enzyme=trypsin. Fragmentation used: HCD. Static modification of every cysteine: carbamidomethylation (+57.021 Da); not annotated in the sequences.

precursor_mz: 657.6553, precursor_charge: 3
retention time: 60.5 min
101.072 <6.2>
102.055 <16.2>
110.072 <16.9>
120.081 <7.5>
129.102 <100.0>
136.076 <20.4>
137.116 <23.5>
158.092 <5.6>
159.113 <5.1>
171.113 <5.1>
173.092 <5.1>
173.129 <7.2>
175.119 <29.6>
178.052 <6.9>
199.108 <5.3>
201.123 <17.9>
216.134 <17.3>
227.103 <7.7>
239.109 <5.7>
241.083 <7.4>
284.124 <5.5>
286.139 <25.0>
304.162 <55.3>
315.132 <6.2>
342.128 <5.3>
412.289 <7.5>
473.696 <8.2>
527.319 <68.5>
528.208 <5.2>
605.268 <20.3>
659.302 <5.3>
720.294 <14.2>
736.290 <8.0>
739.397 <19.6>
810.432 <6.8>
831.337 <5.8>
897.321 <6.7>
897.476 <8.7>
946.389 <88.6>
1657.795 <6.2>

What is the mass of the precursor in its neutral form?
Using (m/z − 1.00728) × 3, the mass is 1969.944 Da.

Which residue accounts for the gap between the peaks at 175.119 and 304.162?
Peak-to-peak difference 129.043; matches glutamate (E), residue mass 129.043.

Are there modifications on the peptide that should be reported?
Yes, record acetylation on the N-terminus.

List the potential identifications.
(ac)-KIKDPDASKPEDWDER (99%)

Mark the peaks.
[(102.055, "imm(E)"), (158.092, "y1-17"), (171.113, "b1"), (175.119, "y1"), (199.108, "internal PE-28"), (216.134, "internal SK"), (227.103, "internal PE"), (284.124, "internal PDA"), (304.162, "y2"), (342.128, "internal PED"), (412.289, "b3"), (473.696, "y7^2+"), (527.319, "b4"), (528.208, "internal PEDW"), (605.268, "y4"), (720.294, "y5"), (739.397, "b6"), (810.432, "b7"), (897.476, "b8"), (946.389, "y7")]